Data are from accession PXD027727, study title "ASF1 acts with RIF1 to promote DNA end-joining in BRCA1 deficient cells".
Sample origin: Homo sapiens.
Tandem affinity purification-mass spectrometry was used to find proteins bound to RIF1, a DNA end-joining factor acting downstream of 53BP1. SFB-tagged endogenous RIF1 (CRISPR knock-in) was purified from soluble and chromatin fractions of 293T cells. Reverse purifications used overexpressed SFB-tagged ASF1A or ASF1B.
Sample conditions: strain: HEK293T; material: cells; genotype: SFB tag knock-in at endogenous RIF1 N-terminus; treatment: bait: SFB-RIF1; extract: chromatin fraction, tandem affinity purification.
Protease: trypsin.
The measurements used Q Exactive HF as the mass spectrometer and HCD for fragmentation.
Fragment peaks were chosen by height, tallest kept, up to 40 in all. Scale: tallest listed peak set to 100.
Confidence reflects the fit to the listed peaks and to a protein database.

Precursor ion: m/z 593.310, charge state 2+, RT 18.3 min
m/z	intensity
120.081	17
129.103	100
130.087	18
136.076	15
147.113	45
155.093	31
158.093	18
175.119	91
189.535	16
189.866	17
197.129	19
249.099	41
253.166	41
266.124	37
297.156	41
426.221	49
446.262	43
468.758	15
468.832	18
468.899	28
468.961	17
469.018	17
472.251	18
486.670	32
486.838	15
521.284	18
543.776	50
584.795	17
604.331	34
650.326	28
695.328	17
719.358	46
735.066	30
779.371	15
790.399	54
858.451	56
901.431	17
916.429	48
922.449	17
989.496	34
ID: IRHEEAQFR [0.99]
Elemental formula: C51H80N18O15
Share of listed intensity explained: 23%
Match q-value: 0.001
Source protein: Unhealthy ribosome biogenesis protein 2 homolog (URB2, Q14146)
Residues: 380-388
Organism: Homo sapiens
Stretches of unproven order: I1-R2, A6-F8
What each peak is:
175.119,y1+
916.429,y7+
253.166,b2-NH3+
650.326,y5+
158.093,y1-NH3+
521.284,y4+
584.795,p-NH3++
120.081,immonium F
779.371,y6+